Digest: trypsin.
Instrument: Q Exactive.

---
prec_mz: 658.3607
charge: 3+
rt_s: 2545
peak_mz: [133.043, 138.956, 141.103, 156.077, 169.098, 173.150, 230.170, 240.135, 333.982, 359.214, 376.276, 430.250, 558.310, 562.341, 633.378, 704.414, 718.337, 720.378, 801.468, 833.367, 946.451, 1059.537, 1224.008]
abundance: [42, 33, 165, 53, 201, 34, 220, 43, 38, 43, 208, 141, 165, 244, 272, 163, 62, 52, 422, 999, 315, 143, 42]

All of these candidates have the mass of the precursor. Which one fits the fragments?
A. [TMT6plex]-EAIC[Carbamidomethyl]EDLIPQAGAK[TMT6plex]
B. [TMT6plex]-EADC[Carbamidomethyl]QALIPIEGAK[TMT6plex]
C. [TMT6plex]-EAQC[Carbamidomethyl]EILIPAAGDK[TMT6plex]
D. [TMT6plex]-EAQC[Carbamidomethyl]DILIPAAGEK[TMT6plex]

The answer is D.

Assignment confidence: 0.99
Matched peaks:
imm C(cam): 133.043
internal-PA-CO: 141.103
internal-PA: 169.098
intact tag: 230.170
internal-PAA: 240.135
b(1)+: 359.214
y(1)+: 376.276
b(2)+: 430.250
b(3)+: 558.310
y(3)+: 562.341
y(4)+: 633.378
y(5)+: 704.414
b(4)+: 718.337
y(6)+: 801.468
b(5)+: 833.367
b(6)+: 946.451
b(7)+: 1059.537